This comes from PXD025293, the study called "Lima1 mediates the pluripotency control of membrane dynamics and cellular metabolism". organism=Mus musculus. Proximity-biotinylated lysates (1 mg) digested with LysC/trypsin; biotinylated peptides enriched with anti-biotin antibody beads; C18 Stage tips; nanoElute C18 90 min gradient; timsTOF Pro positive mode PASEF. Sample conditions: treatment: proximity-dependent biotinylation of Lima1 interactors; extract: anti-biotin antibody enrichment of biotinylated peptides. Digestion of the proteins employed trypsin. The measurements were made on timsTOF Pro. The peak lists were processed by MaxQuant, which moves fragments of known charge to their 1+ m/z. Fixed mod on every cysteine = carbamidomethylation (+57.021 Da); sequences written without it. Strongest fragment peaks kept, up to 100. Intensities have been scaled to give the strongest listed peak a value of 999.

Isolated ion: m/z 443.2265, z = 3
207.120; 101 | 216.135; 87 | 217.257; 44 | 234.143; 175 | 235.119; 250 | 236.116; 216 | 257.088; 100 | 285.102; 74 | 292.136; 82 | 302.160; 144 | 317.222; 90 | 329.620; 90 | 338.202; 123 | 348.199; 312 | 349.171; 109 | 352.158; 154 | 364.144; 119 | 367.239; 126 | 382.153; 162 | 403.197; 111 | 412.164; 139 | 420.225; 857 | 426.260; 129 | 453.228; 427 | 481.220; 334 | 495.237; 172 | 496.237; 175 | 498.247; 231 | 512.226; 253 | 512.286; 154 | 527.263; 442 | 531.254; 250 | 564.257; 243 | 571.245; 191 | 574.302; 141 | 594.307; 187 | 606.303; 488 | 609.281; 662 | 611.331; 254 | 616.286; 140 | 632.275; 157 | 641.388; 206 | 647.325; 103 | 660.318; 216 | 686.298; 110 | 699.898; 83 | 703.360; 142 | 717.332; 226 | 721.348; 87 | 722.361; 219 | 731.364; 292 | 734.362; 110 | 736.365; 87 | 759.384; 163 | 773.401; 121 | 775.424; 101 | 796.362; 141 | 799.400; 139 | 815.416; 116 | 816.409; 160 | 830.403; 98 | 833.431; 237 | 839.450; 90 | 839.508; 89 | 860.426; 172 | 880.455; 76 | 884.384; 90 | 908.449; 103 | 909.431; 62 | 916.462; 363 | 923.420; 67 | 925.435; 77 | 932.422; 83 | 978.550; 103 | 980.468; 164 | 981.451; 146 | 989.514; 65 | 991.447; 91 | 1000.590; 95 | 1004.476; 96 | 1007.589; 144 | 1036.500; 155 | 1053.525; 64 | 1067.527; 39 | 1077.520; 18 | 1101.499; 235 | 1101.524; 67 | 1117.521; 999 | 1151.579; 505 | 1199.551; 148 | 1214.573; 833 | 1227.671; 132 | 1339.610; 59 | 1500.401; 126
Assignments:
216.135: y2-H2O
234.143: y2
348.199: b3
382.153: int PHM(+15.99)
403.197: y3-NH3
420.225: y3
481.220: int PHM(+15.99)V
495.237: b4
512.226: int HM(+15.99)VQ
594.307: b5
606.303: y4
609.281: int PHM(+15.99)VQ
717.332: y5-NH3
722.361: b6
734.362: y5
815.416: y6-H2O
816.409: y6-NH3
833.431: y6
880.455: a7
908.449: b7
916.462: y7-CH4SO
980.468: y7
1053.525: y8-CH4SO
1117.521: y8
1214.573: y9
Putative peptide: LPHM(+15.99)VQWWSK
Est. probability: 99%
Mods: oxidation on M4
Formula: C63H90N16O14S
Theoretical neutral mass: 1326.6543 Da
Mass error: +2.5 ppm
Matched intensity: 43%
From protein: 7-methylguanosine phosphate-specific 5'-nucleotidase (Nt5c3b, Q3UFY7)
Neutral mass: 1326.658 Da
Order not shown by the fragments: S9-K10